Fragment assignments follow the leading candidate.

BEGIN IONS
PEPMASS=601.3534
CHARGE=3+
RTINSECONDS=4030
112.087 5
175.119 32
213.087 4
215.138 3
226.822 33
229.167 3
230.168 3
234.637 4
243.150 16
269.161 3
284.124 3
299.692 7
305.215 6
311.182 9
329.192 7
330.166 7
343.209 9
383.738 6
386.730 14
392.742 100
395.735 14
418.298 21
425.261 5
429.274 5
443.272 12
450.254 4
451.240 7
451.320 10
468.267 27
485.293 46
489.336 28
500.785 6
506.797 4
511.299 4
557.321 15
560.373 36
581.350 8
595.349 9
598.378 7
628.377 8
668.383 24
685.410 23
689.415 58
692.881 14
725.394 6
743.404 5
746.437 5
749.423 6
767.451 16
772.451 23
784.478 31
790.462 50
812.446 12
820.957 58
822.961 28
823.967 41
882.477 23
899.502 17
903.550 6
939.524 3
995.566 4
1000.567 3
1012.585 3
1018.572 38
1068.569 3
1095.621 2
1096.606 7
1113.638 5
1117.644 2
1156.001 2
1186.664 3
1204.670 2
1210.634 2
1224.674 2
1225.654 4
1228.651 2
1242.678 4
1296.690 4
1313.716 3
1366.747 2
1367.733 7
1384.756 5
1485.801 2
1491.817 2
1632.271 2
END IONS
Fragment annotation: 175.119 y1 +R; 485.293 y4 +PGR; 243.150 y4++; 598.378 y5 +L; 299.692 y5++; 685.410 y6 +S; 343.209 y6++; 784.478 y7 +V; 392.742 y7++; 899.502 y8 +D; 450.254 y8++; 1012.585 y9 +I; 506.797 y9++; 1113.638 y10 +T; 557.321 y10++; 1242.678 y11 +E; 1313.716 y12 +A; 1384.756 y13 +A; 692.881 y13++; 418.298 b1 +[+304.2071]-L; 489.336 b2 +A; 560.373 b3 +A; 689.415 b4 +E; 790.462 b5 +T; 903.550 b6 +I; 1018.572 b7 +D; 1117.644 b8 +V; 1204.670 b9 +S; 468.267 y4-NH3; 234.637 y4-NH3++; 581.350 y5-NH3; 668.383 y6-NH3; 767.451 y7-NH3; 383.738 y7-H2O++; 882.477 y8-NH3; 995.566 y9-NH3; 1095.621 y10-H2O; 1096.606 y10-NH3; 1224.674 y11-H2O; 1225.654 y11-NH3; 1296.690 y12-NH3; 1366.747 y13-H2O; 1367.733 y13-NH3; 772.451 b5-H2O; 1000.567 b7-H2O; 1186.664 b9-H2O; 595.349 parent-H2O+++; 215.138 internal TI; 311.182 internal PGR; 330.166 internal TID; 112.087 imm(R-NH3); 305.215 cleaved tag
Leading candidate: [+304.2071]-LAAETIDVSLPGRR - secure
Mods: a TMTpro tag on the N-terminus | Molecular formula: C72[13C]7H137N21[15N]2O24 | Cleavages seen: 11 of 13 | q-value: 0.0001 | Precursor neutral mass: 1801.038 Da

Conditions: The protein sample was treated with trypsin for digestion. Instrument: Orbitrap Fusion Lumos.